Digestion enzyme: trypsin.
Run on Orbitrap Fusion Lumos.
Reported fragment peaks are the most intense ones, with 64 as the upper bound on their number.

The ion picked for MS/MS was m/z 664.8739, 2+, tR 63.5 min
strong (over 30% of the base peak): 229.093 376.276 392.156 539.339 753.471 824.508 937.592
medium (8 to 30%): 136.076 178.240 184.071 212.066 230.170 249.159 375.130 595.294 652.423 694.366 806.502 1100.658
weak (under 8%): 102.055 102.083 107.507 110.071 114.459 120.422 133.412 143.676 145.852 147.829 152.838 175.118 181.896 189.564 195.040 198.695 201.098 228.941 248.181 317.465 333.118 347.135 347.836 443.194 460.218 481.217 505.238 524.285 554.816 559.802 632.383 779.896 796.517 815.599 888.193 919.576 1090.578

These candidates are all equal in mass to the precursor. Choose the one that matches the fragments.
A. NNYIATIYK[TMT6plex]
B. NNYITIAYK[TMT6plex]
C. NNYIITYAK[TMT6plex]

A, peptide NNYIATIYK[TMT6plex]. b and y ions with a match: 10 for A, 8 for B and 7 for C.

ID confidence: 99%
Labelled peaks:
376.276	y1
539.339	y2
652.423	y3
753.471	y4
824.508	y5
937.592	y6
1100.658	y7
229.093	b2
392.156	b3
505.238	b4
806.502	y5-H2O
919.576	y6-H2O
212.066	b2-NH3
375.130	b3-NH3
201.098	a2
136.076	Y immonium
230.170	cleaved tag